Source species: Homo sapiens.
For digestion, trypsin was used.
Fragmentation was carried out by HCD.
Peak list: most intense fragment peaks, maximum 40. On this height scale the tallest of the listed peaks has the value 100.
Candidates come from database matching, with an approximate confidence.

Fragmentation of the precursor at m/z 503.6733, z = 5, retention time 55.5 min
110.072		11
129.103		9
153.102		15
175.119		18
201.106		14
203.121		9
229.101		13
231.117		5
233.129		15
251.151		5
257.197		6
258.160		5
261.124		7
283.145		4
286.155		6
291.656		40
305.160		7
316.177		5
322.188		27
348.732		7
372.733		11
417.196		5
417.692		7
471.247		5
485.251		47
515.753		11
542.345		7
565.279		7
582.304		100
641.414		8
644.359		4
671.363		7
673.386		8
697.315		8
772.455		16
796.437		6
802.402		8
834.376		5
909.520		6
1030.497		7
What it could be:
1. KKWVMVPMMSLHHLTIPYFR	firm
Molecular formula: C119H184N30O24S3
Mass error: +1.6 ppm
Backbone bonds with an ion: 10 of 19
Species: Homo sapiens
Labelled peaks: 110.072 is immonium H, 129.103 is b2++, 175.119 is y1, 201.106 is PM-CO internal, 203.121 is VM-CO internal, 229.101 is PM internal, 231.117 is VM internal, 233.129 is PY-CO internal, 251.151 is LH internal, 257.197 is b2, 258.160 is b6+++, 261.124 is PY internal, 283.145 is y4-NH3++, 286.155 is WV internal, 291.656 is y4++, 305.160 is y2-NH3, 322.188 is y2, 417.196 is WVM internal, 485.251 is y3, 542.345 is b4, 565.279 is y4-NH3, 582.304 is y4, 673.386 is b5, 697.315 is PMMSLH internal, 772.455 is b6, 796.437 is y6, 909.520 is y7